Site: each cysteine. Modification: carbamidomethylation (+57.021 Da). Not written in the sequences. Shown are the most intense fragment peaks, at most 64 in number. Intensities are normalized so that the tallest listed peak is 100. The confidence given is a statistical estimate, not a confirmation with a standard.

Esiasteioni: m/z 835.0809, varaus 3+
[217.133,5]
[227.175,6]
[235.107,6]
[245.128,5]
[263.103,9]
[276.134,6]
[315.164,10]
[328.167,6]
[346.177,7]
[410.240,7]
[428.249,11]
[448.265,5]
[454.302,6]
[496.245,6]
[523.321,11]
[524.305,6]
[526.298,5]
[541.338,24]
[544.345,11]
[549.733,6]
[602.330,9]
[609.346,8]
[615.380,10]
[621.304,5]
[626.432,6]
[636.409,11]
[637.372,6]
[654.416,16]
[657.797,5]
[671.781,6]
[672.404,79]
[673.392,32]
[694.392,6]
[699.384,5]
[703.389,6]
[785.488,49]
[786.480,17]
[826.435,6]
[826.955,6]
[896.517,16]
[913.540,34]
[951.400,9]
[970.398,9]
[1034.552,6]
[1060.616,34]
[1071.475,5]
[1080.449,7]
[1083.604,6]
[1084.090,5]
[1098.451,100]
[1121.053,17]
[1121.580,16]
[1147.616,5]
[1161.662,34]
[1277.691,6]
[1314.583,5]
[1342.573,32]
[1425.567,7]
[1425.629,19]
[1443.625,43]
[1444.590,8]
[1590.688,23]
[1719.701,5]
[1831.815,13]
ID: FDSSFDRDQPFTFQLGAGQVIK (confidence 90%)
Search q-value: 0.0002
Stretches of unproven order: F1-D2, S3-D8, P10-F11, G18-K22
What each peak is:
[217.133,5] "int PF-CO"
[227.175,6] "n/a"
[235.107,6] "a2"
[245.128,5] "int PF"
[263.103,9] "b2"
[276.134,6] "int FQ"
[315.164,10] "n/a"
[328.167,6] "int PFT-H2O"
[346.177,7] "int PFT"
[410.240,7] "n/a"
[428.249,11] "n/a"
[448.265,5] "n/a"
[454.302,6] "n/a"
[496.245,6] "n/a"
[523.321,11] "n/a"
[524.305,6] "n/a"
[526.298,5] "n/a"
[541.338,24] "n/a"
[544.345,11] "y5"
[549.733,6] "b9 2+"
[602.330,9] "n/a"
[609.346,8] "n/a"
[615.380,10] "y6"
[621.304,5] "int PFTFQ"
[626.432,6] "n/a"
[636.409,11] "n/a"
[637.372,6] "n/a"
[654.416,16] "n/a"
[657.797,5] "n/a"
[671.781,6] "b11 2+"
[672.404,79] "y7"
[673.392,32] "n/a"
[694.392,6] "y13-H2O 2+"
[699.384,5] "n/a"
[703.389,6] "y13 2+"
[785.488,49] "y8"
[786.480,17] "n/a"
[826.435,6] "n/a"
[826.955,6] "n/a"
[896.517,16] "y9-NH3"
[913.540,34] "y9"
[951.400,9] "n/a"
[970.398,9] "b8"
[1034.552,6] "n/a"
[1060.616,34] "y10"
[1071.475,5] "n/a"
[1080.449,7] "b9-H2O"
[1083.604,6] "n/a"
[1084.090,5] "n/a"
[1098.451,100] "b9"
[1121.053,17] "y20 2+"
[1121.580,16] "n/a"
[1147.616,5] "n/a"
[1161.662,34] "y11"
[1277.691,6] "n/a"
[1314.583,5] "a11"
[1342.573,32] "b11"
[1425.567,7] "n/a"
[1425.629,19] "b12-H2O"
[1443.625,43] "b12"
[1444.590,8] "n/a"
[1590.688,23] "b13"
[1719.701,5] "n/a"
[1831.815,13] "b15"

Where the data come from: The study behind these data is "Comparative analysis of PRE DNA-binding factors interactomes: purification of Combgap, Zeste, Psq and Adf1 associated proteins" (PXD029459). Sample from Drosophila melanogaster. Affinity purification coupled to mass spectrometry was used to identify proteins associated with four Polycomb Response Element DNA-binding factors (Combgap, Psq, Zeste and Adf1) in Drosophila. Nuclear extracts from S2 cells were immunoprecipitated with polyclonal antibodies against each factor or with non-immune rabbit IgG as a control, each in triplicate. The peptides come from proteins digested with trypsin. Spectra were acquired on Orbitrap Fusion Lumos.